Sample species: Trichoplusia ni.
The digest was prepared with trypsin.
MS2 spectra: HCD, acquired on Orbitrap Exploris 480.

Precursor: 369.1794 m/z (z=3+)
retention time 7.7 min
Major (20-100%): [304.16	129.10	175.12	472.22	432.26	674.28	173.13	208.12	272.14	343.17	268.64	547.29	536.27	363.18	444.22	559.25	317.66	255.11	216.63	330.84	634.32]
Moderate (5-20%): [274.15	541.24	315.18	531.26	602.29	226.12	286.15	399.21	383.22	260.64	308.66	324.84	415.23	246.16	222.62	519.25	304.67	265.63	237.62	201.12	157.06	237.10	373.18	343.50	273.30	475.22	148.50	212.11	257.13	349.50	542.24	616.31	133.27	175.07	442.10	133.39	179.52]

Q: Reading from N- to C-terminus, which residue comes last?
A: Arginine, written R.

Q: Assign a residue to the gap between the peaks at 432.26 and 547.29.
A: Gap: 115.03 | Match: aspartate (D) | Residue mass: 115.03

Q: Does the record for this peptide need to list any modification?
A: No, there is none to report.

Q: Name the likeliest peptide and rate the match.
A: DRAESDKER
Probability: 0.99

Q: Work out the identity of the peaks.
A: y1 175.12; y2 304.16; y3 432.26; y3++ 216.63; y4 547.29; y4++ 274.15; y5 634.32; y5++ 317.66; y8+++ 330.84; b2 272.14; b3 343.17; b4 472.22; b5 559.25; b6 674.28; y2-H2O 286.15; y3-NH3 415.23; y3-NH3++ 208.12; y4-NH3++ 265.63; y5-H2O 616.31; y5-H2O++ 308.66; y6-H2O++ 373.18; b2-NH3 255.11; b5-H2O 541.24; a3 315.18; a4 444.22; a5 531.26; precursor-H2O+++ 363.18